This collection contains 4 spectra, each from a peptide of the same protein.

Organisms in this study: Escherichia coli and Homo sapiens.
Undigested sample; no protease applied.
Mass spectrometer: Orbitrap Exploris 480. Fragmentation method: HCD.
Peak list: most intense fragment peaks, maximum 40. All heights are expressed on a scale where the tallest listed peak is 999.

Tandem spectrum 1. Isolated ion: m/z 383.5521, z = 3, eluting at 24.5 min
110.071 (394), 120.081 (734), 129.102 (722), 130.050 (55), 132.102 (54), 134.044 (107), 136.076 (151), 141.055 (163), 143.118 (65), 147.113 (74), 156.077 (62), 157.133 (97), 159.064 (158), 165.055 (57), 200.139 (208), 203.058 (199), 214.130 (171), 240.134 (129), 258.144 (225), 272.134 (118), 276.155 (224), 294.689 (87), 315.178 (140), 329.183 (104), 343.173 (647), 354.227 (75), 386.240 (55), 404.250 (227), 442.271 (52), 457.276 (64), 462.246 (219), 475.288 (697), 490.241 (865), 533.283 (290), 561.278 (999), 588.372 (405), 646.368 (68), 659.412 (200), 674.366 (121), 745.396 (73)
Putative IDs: {"RDAFALAKEK": "confident, 99%"}
Fragment ions:
y1+ +K 147.113
y2+ +E 276.155
y3+ +K 404.250
y4+ +A 475.288
y5+ +L 588.372
y5++ 294.689
y6+ +A 659.412
b2+ +RD 272.134
b3+ +A 343.173
b4+ +F 490.241
b5+ +A 561.278
b6+ +L 674.366
b7+ +A 745.396
y1-H2O+ 129.102
y2-H2O+ 258.144
y3-H2O+ 386.240
y4-H2O+ 457.276
a3+ 315.178
a4+ 462.246
a5+ 533.283
a6+ 646.368
AK internal 200.139
AKE internal 329.183
immonium F 120.081

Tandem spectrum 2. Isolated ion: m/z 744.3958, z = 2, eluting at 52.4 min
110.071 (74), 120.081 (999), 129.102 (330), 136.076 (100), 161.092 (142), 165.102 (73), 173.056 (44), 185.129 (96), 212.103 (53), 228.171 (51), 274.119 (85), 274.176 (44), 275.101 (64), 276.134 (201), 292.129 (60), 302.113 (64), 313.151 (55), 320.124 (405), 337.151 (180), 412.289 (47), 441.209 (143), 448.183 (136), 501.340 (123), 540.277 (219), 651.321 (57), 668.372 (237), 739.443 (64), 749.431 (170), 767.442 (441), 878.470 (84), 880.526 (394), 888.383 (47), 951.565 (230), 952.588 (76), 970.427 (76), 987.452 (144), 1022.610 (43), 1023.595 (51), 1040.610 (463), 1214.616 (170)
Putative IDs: {"DGFQPNTQVKVIAA": "confident, 99%"}
Fragment ions:
y2+ +AA 161.092
y3+ +I 274.176
y5+ +KV 501.340
y10+ 1040.610
b2+ +DG 173.056
b3+ +F 320.124
b4+ +Q 448.183
b8+ 888.383
b9+ +V 987.452
b11+ +KV 1214.616
b3-H2O+ 302.113
b9-NH3+ 970.427
a3+ 292.129
IA internal 185.129
PN internal 212.103
VK internal 228.171
FQ internal 276.134
PNT internal 313.151
KVIA internal 412.289
QPNT internal 441.209
PNTQV internal 540.277
PNTQVK internal 668.372
immonium F 120.081

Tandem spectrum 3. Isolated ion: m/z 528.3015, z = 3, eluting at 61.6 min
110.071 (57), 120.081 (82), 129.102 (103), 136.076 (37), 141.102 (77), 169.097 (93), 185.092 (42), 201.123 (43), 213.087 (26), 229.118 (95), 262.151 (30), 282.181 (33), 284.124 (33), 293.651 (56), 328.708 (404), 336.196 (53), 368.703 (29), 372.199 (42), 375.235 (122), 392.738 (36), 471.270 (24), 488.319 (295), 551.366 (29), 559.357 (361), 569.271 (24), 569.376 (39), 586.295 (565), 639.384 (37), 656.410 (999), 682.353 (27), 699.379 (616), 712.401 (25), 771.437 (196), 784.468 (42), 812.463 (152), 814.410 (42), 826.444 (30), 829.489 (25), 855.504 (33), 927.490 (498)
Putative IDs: {"TNRVDILDPALLRS": "confident, 99%"}
Fragment ions:
y2+ +RS 262.151
y3+ +L 375.235
y4+ +L 488.319
y5+ +A 559.357
y6+ +P 656.410
y6++ 328.708
y7+ +D 771.437
b3+ +TNR 372.199
b4+ +V 471.270
b5+ +D 586.295
b5++ 293.651
b6+ +I 699.379
b7+ +L 812.463
b8+ +D 927.490
y6-NH3+ 639.384
b5-NH3+ 569.271
b6-NH3+ 682.353
a7+ 784.468
PA-CO internal 141.102
PA internal 169.097
DP-CO internal 185.092
DI-CO internal 201.123
DP internal 213.087
DI internal 229.118
PAL internal 282.181
DPA internal 284.124
PALLR internal 551.366

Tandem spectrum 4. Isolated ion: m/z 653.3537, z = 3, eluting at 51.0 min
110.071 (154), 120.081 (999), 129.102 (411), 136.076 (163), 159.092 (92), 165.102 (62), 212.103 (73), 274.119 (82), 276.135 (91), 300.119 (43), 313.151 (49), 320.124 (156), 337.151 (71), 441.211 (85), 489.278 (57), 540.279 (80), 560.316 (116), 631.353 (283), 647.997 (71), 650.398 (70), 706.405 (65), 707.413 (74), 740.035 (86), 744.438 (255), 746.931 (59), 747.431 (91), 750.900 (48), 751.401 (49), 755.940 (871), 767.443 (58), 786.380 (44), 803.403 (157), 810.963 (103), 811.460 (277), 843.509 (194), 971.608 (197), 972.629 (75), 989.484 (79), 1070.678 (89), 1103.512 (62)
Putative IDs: {"DGFQPNTQVKVIAATNRV": "confident, 99%"}
Fragment ions:
y4+ 489.278
y5+ +A 560.316
y6+ +A 631.353
y7+ +I 744.438
y8+ +V 843.509
y9+ +K 971.608
y10+ +V 1070.678
y12++ +TQ 650.398
y13++ +N 707.413
y14++ +P 755.940
b3+ +DGF 320.124
y14-H2O++ 746.931
y14-NH3++ 747.431
y15-H2O++ 810.963
y15-NH3++ 811.460
PN internal 212.103
FQ internal 276.135
PNT internal 313.151
QPNT internal 441.211
PNTQV internal 540.279
immonium F 120.081

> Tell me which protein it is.
26S proteasome regulatory subunit 6A (PSMC3, P17980, Homo sapiens).

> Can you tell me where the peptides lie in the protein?
RDAFALAKEK (269-278), DGFQPNTQVKVIAA (318-331), DGFQPNTQVKVIAATNRV (318-335), TNRVDILDPALLRS (332-345).

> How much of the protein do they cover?
The peptides include 38 of the 439 residues of the protein (9%).